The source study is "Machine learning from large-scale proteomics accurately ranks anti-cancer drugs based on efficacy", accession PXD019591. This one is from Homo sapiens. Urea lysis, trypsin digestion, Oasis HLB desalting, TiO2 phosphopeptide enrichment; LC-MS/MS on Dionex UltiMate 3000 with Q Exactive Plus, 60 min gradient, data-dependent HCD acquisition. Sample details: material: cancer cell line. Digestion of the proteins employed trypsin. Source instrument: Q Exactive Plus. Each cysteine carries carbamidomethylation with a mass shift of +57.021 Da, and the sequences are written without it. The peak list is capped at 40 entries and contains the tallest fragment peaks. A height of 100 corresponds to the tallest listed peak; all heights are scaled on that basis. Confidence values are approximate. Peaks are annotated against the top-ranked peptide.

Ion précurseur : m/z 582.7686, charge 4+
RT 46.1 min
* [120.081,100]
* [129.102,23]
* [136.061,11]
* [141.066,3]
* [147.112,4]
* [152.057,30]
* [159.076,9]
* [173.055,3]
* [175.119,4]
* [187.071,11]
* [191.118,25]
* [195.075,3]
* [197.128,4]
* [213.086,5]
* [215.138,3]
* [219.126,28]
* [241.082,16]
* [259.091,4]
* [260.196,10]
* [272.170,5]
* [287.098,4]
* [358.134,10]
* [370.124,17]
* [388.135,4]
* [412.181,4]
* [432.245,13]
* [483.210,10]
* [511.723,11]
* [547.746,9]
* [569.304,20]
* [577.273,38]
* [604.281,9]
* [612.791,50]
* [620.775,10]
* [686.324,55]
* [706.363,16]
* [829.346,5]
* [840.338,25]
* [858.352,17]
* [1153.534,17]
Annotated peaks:
immonium F 120.08
y12(2+) 686.32
y11(2+) 612.79
y10(2+) 577.27
b8-H2O 840.34
y5 569.30
b8 858.35
y10 1153.53
b3-H2O 370.12
b2-H2O 241.08
y6 706.36
y4 432.25
internal GE 187.07
y2 260.20
b4-H2O 483.21
internal GDNA 358.13
y11-NH3(2+) 604.28
internal GE-CO 159.08
b3 388.14
internal GDN 287.10
b2 259.09
internal GD 173.06
Match: EEELGDNAVFAGENFHHGDKL
Confidence: secure, 99%
Mods: none; Formula: C101H146N28O36; Calculated mass: 2327.0455 Da; Mass error: -0.1 ppm; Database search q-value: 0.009; Species: Saccharomyces cerevisiae; Precursor neutral mass: 2327.045 Da; Order not shown by the fragments: L4-A8, G12-F15, G18-D19, K20-L21